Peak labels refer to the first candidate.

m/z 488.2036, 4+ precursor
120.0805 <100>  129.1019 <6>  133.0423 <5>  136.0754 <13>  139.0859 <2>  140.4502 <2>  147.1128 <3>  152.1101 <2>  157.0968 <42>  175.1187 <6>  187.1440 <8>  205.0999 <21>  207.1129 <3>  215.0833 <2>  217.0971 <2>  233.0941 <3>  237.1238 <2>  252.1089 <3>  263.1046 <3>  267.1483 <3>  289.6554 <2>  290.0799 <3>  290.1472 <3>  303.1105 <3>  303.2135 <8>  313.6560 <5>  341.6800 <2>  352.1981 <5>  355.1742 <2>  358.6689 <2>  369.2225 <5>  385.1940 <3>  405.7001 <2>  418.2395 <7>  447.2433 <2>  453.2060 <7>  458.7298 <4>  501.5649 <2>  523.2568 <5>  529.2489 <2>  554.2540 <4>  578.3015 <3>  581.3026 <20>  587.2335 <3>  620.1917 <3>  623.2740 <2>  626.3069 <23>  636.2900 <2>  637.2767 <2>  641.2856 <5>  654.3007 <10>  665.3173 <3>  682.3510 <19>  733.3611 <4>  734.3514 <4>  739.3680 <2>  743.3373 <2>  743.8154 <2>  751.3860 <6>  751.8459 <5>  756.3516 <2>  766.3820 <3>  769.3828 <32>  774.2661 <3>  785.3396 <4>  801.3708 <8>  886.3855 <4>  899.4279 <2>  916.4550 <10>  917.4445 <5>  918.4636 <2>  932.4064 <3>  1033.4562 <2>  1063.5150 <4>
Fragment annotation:
133.0423 → a1
136.0754 → imm Y
175.1187 → y1
290.0799 → b2
313.6560 → y5^2
352.1981 → y3-NH3
369.2225 → y3
529.2489 → y4
620.1917 → b5
626.3069 → y5
774.2661 → b7
886.3855 → y15-H2O^2
899.4279 → y7
Suggested sequence: C(cam)ENTDPGYNC(cam)LPC(cam)PPR
P(correct): 99%
Theoretical neutral mass: 1948.7866 Da
Precursor mass error: -0.7 ppm
Intensity explained: 15%
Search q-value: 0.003
Protein match: Thrombospondin-1 (THBS1, P07996)
Position in protein: 608-623
Taxon: Homo sapiens

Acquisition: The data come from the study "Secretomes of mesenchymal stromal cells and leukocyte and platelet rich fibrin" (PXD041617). Source organism: Homo sapiens. Conditions of this sample: material: L-PRF conditioned medium; extract: conditioned medium, 3 kDa ultrafiltration. Enzymatic digestion was performed using trypsin. For these measurements the instrument was LTQ Orbitrap Elite and fragmentation was done by HCD.